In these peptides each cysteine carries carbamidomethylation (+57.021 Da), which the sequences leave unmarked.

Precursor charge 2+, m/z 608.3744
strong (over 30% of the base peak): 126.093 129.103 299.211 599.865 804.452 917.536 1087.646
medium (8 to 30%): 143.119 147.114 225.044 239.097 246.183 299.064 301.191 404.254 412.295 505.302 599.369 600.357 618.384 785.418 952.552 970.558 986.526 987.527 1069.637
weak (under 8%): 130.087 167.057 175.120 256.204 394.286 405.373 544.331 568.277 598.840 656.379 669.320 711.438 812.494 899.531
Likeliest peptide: (+42.01)-KKLGELTGTVK - fairly high; KK(+42.01)LGELTGTVK - very low
The fragments leave the site open.
PTMs: acetylation on the N-terminus
Calculated monoisotopic mass: 1214.7234 Da
Mass error: +8.9 ppm
Backbone bonds with an ion: 7 of 10
Protein match: Mitochondrial import inner membrane translocase subunit TIM44 (TIMM44, O43615)
Position in protein: 120-130
Residues the ladder does not order: K1-K2, G4-E5, G8-T9
Labelled peaks, taking the likeliest candidate:
147.114  y1
246.183  y2
404.254  y4
505.302  y5
618.384  y6
804.452  y8
917.536  y9
299.211  b2
412.295  b3
812.494  b7
970.558  b9
1069.637  b10
129.103  y1-H2O
130.087  y1-NH3
899.531  y9-H2O
394.286  b3-H2O
952.552  b9-H2O
143.119  a1
599.369  precursor-H2O++
599.865  precursor-NH3++

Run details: Biological source: Homo sapiens. Digestion protease: trypsin. The fragments were produced by HCD.